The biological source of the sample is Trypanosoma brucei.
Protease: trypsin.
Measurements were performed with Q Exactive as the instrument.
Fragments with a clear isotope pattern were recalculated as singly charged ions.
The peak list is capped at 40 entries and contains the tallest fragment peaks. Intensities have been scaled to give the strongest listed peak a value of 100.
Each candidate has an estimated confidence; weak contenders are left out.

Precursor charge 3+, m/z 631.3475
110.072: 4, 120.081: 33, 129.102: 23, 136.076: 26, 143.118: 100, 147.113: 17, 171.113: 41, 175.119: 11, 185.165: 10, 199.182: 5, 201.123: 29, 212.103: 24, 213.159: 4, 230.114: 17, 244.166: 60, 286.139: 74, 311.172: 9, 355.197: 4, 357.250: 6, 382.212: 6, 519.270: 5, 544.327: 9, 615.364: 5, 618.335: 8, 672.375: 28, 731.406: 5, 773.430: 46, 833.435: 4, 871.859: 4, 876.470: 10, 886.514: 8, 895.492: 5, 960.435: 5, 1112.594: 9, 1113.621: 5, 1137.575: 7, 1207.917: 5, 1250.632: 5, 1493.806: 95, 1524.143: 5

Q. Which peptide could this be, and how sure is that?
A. GLDIPNVAHVIQYDLPK - very strong

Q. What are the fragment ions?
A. 110.072 is imm H, 129.102 is y(1)-H2O, 136.076 is imm Y, 143.118 is a(2), 147.113 is y(1), 171.113 is b(2), 185.165 is internal-VI-CO, 212.103 is internal-PN, 213.159 is internal-VI, 244.166 is y(2), 286.139 is b(3), 311.172 is internal-PNV, 357.250 is y(3), 519.270 is internal-PNVAH, 618.335 is internal-PNVAHV, 876.470 is y(7), 1112.594 is y(9), 1493.806 is y(13)

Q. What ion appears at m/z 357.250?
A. m/z: 357.250 | Ion: y(3) | Description: the last 3 residues (LPK), charge 1+

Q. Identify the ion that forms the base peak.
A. The peak at m/z 143.118 is assigned to a(2), which represents the first 2 residues (GL), charge 1+, minus CO.

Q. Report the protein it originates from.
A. Probable eukaryotic initiation factor 4A (Tb09.211.3510, Q38DF6), residues 601 to 617.